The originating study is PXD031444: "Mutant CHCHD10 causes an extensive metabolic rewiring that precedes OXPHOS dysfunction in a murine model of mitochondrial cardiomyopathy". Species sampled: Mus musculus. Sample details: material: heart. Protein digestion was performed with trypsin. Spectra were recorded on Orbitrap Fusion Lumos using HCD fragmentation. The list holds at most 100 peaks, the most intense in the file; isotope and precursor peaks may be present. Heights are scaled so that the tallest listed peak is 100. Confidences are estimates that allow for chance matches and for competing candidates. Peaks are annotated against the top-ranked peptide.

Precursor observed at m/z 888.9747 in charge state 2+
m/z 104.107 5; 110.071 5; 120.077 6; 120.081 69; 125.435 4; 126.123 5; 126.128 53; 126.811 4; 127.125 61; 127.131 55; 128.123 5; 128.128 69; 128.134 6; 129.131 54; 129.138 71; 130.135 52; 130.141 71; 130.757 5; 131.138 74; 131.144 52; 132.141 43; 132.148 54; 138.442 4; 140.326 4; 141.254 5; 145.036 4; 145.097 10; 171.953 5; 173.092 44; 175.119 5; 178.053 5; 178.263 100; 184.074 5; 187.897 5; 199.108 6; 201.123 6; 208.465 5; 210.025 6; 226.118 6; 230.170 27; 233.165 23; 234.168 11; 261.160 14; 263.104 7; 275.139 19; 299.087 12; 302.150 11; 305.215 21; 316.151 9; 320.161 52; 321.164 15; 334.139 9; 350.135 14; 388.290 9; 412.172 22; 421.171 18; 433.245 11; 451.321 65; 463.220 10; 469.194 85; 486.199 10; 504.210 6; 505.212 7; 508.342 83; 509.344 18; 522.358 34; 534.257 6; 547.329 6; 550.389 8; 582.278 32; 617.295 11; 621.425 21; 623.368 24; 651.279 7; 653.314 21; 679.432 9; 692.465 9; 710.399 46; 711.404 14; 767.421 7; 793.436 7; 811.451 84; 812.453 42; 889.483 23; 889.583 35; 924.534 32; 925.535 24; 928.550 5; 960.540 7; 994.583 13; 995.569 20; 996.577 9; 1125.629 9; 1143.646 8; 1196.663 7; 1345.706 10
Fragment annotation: 451.321 -> y1 +K(tmtpro), 508.342 -> y2 +G, 623.368 -> y3 +D, 710.399 -> y4 +S, 811.451 -> y5 +T, 924.534 -> y6 +I, 995.569 -> y7 +A, 173.092 -> b2 +TA, 320.161 -> b3 +F, 433.245 -> b4 +I, 793.436 -> y5-H2O, 302.150 -> b3-H2O, 617.295 -> b6-H2O, 145.097 -> a2, 201.123 -> int(IS), 233.165 -> int(FI-CO), 261.160 -> int(FI), 263.104 -> int(DF), 316.151 -> int(ISD), 334.139 -> int(DFA), 350.135 -> int(SDF), 421.171 -> int(SDFA), 463.220 -> int(FISD), 120.081 -> F immonium, 305.215 -> cleaved tag, 126.123 -> reporter ion, 126.128 -> reporter ion, 127.125 -> reporter ion, 127.131 -> reporter ion, 128.123 -> reporter ion, 128.128 -> reporter ion, 128.134 -> reporter ion, 129.131 -> reporter ion, 129.138 -> reporter ion, 130.135 -> reporter ion, 130.141 -> reporter ion, 131.138 -> reporter ion, 131.144 -> reporter ion, 132.141 -> reporter ion, 132.148 -> reporter ion, 321.164 -> b3 iso1, 509.344 -> y2 iso1, 711.404 -> y4 iso1, 812.453 -> y5 iso1, 925.535 -> y6 iso1, 996.577 -> y7 iso1
Proposed sequence: TAFISDFAITSDGK(tmtpro)
Conf.: 99%
PTMs: a TMTpro tag on K14
Formula: C74[13C]7H126N16[15N]2O26
Monoisotopic mass: 1775.9266 Da
Explained intensity: 69%
From protein: Inter-alpha-trypsin inhibitor heavy chain H1 (Itih1, Q61702)
Location: 91-104
Species: Mus musculus
Measured neutral mass: 1775.935 Da
Residues the ladder does not order: T1-A2, S5-F7